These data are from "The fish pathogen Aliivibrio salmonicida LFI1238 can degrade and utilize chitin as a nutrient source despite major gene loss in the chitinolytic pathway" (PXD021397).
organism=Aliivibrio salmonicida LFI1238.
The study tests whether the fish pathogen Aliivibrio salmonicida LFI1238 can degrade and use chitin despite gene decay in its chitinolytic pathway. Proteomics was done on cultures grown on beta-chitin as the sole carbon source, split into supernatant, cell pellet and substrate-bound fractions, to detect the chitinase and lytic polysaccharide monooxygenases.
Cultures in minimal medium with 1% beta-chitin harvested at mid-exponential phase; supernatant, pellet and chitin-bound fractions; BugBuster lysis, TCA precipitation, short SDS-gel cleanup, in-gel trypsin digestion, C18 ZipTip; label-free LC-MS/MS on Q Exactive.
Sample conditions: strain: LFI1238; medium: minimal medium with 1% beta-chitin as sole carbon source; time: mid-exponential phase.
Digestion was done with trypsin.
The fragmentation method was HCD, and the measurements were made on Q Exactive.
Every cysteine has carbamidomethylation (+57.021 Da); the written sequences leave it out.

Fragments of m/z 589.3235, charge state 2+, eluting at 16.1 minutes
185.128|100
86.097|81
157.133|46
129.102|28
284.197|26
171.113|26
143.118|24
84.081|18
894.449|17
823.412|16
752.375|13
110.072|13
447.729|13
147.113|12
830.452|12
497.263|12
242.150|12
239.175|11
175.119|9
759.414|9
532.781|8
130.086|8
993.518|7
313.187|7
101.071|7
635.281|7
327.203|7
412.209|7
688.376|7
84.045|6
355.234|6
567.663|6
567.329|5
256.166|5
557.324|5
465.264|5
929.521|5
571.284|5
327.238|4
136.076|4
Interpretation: IAVAAGSM[+15.9949]WKK (99%)
Modified residues: oxidation on M8; Elemental formula: C53H88N14O14S; Error: -0.1 ppm; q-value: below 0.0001; From protein: Oligopeptide transport system permease protein B (oppA, B6EH49); Taxon: Aliivibrio salmonicida; Measured neutral mass: 1176.632 Da
Marked peaks:
b2: 185.128
immonium L/I: 86.097
a2: 157.133
y1-H2O: 129.102
b3: 284.197
internal AV: 171.113
internal AV-CO: 143.118
immonium K-NH3: 84.081
y8: 894.449
y7: 823.412
y6: 752.375
y8++: 447.729
y1: 147.113
y8-CH4SO: 830.452
y9++: 497.263
internal AVA: 242.150
y7-CH4SO: 759.414
y10++: 532.781
y1-NH3: 130.086
y9: 993.518
internal AVAA: 313.187
y7++: 412.209
y6-CH4SO: 688.376
b4: 355.234
precursor-CH4SO++: 557.324
y9-CH4SO++: 465.264
y9-CH4SO: 929.521
a4: 327.238